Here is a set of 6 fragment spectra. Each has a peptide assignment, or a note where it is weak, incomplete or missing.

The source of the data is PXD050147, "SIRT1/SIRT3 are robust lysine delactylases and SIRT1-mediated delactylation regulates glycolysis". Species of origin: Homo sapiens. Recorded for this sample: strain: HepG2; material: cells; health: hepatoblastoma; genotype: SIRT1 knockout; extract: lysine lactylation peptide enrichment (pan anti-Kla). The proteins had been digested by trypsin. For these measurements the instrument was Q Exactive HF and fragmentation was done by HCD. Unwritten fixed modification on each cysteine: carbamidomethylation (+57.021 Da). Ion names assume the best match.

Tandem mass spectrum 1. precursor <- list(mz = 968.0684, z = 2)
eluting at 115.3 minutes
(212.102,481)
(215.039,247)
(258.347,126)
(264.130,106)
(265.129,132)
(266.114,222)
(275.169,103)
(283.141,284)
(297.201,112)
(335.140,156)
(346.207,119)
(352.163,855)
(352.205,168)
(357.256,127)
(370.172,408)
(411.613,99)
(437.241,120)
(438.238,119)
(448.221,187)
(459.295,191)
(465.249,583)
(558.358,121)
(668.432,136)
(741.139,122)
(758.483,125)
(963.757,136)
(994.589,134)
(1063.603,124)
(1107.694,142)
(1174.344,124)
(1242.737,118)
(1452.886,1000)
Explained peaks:
275.17: y2 +QK
346.21: y3 +A
459.30: y4 +L
558.36: y5 +V
758.48: y6 +K[+72.0211]
1242.74: y11
1452.89: y13 +PL
212.10: b2 +NP
283.14: b3 +A
370.17: b4 +S
265.13: b3-H2O
266.11: b3-NH3
352.16: b4-H2O
465.25: b5-H2O
Match: NPASLPLTQAALK[+72.0211]VLAQK
Estimated confidence: 75%
Alternatives: other (25%)

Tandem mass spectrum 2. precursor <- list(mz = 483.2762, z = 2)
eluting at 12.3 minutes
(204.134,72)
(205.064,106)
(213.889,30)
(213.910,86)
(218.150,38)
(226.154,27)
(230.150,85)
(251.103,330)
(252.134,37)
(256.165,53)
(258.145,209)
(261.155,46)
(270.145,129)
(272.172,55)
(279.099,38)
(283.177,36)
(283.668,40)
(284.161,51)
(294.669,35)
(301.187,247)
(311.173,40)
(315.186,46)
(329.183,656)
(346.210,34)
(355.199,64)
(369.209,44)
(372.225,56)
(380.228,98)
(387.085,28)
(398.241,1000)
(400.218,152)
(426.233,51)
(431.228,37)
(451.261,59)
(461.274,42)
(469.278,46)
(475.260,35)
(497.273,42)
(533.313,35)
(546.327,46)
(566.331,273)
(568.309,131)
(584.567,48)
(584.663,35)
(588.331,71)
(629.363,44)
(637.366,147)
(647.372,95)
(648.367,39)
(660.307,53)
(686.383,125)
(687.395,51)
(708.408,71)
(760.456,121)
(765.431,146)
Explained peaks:
204.13: y2 +GK
301.19: y3 +P
398.24: y4 +P
469.28: y5 +A
566.33: y6 +P
283.67: y6^2
637.37: y7 +A
708.41: y8 +A
765.43: y9 +G
258.15: b2 +K[+72.0211]G
329.18: b3 +A
400.22: b4 +A
497.27: b5 +P
568.31: b6 +A
283.18: y3-H2O
284.16: y3-NH3
380.23: y4-H2O
311.17: b3-H2O
230.15: a2
372.23: a4
252.13: int(PPG)
Match: K[+72.0211]GAAPAPPGK
Estimated confidence: 75%
Alternatives: other (25%)

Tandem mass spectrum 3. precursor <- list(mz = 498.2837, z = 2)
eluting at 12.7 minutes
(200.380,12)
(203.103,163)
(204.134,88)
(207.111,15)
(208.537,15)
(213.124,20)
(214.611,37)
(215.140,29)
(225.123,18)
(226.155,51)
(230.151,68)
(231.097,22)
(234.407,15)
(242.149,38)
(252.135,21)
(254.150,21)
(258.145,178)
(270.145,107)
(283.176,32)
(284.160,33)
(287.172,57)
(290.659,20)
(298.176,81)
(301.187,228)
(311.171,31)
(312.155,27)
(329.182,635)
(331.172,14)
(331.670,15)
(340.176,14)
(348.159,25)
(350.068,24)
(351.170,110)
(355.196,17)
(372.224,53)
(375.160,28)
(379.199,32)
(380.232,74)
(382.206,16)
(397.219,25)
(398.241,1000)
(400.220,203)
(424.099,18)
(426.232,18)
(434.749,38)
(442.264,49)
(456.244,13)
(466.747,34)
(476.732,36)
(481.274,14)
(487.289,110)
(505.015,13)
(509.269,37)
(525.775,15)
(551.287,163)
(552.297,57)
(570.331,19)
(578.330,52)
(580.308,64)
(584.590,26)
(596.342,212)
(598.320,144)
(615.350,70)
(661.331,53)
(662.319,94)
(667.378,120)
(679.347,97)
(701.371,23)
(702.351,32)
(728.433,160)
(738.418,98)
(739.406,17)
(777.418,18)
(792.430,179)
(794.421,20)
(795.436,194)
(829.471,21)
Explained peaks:
204.13: y2 +GK
301.19: y3 +P
398.24: y4 +P
596.34: y6 +PT
667.38: y7 +A
738.42: y8 +A
795.44: y9 +G
258.15: b2 +K[+72.0211]G
329.18: b3 +A
400.22: b4 +A
598.32: b6 +PT
792.43: b8 +PP
283.18: y3-H2O
284.16: y3-NH3
380.23: y4-H2O
481.27: y5-H2O
578.33: y6-H2O
311.17: b3-H2O
312.16: b3-NH3
382.21: b4-H2O
580.31: b6-H2O
290.66: b6-H2O^2
230.15: a2
372.22: a4
252.14: int(PPG)
270.15: int(APT)
Match: K[+72.0211]GAAPTPPGK
Estimated confidence: 75%
Alternatives: other (25%)

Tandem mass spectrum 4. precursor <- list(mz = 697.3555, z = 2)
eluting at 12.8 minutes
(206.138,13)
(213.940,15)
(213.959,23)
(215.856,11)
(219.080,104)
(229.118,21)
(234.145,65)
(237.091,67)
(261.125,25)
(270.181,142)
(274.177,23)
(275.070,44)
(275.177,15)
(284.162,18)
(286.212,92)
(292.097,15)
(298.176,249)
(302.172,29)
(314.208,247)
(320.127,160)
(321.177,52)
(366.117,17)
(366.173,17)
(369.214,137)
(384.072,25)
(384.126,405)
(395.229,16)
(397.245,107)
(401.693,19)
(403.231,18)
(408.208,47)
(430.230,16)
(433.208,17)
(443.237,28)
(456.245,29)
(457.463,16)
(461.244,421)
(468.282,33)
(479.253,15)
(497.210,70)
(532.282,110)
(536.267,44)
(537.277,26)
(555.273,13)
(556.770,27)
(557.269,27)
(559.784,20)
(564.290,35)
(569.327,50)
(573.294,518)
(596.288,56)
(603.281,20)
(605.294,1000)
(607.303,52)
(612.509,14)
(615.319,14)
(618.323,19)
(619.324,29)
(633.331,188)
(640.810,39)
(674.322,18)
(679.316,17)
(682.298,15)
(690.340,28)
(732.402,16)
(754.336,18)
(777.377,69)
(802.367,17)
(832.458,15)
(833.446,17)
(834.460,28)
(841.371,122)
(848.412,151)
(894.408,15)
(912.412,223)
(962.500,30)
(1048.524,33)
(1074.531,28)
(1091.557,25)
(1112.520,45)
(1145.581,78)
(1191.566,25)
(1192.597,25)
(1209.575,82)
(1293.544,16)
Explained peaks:
234.15: y2 +SK
321.18: y3 +S
408.21: y4 +S
479.25: y5 +A
536.27: y6 +G
607.30: y7 +A
754.34: y8 +M[+15.9949]
841.37: y9 +S
912.41: y10 +A
1112.52: y11 +K[+72.0211]
556.77: y11^2
1209.58: y12 +P
605.29: y12^2
640.81: y13^2 +A
537.28: b11^2
690.34: y8-CH4SO
777.38: y9-CH4SO
848.41: y10-CH4SO
894.41: y10-H2O
1048.52: y11-CH4SO
1145.58: y12-CH4SO
1191.57: y12-H2O
573.29: y12-CH4SO^2
596.29: y12-H2O^2
369.21: int(APK[+72.0211])
456.25: int(PK[+72.0211]AS)
603.28: int(PK[+72.0211]ASM[+15.9949])
674.32: int(PK[+72.0211]ASM[+15.9949]A)
557.27: y11^2 iso1
Match: IAPK[+72.0211]ASM[+15.9949]AGASSSK
Estimated confidence: 75%
Alternatives: other (25%)

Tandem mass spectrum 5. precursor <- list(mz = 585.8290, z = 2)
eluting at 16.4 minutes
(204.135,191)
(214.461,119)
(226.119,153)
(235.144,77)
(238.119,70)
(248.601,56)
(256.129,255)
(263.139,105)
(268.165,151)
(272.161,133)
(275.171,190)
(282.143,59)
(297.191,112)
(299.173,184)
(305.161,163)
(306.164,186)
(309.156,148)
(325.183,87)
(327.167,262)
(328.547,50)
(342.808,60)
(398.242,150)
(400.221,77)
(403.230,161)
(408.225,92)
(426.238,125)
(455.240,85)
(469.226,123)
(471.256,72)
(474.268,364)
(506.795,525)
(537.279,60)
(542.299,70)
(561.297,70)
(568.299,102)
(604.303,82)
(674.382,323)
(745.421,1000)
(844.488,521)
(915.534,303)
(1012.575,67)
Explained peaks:
204.14: y2 +GK
275.17: y3 +A
403.23: y4 +Q
474.27: y5 +A
674.38: y6 +K[+72.0211]
745.42: y7 +A
844.49: y8 +V
915.53: y9 +A
1012.58: y10 +P
506.80: y10^2
256.13: b3 +TGP
327.17: b4 +A
426.24: b5 +V
238.12: b3-H2O
309.16: b4-H2O
408.23: b5-H2O
299.17: a4
398.24: a5
226.12: int(GPA)
268.17: int(PAV)
272.16: int(AK[+72.0211])
400.22: int(K[+72.0211]AQ)
471.26: int(AK[+72.0211]AQ)
Match: TGPAVAK[+72.0211]AQAGK
Estimated confidence: 75%
Alternatives: other (25%)

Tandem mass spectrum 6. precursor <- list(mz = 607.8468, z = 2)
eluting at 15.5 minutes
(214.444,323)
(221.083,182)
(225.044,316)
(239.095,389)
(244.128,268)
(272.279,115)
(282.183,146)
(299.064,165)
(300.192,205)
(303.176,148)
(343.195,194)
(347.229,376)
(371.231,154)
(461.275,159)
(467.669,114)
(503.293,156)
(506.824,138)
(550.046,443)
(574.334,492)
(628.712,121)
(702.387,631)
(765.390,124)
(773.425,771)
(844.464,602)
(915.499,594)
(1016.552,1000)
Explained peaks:
303.18: y2 +QR
503.29: y3 +K[+72.0211]
574.33: y4 +A
702.39: y5 +Q
773.43: y6 +A
844.46: y7 +A
915.50: y8 +A
1016.55: y9 +T
300.19: b3 +VVT
371.23: b4 +A
282.18: b3-H2O
244.13: int(TAA)
343.20: int(VTAA)
Match: VVTAAAQAK[+72.0211]QR
Estimated confidence: 75%
Alternatives: other (25%)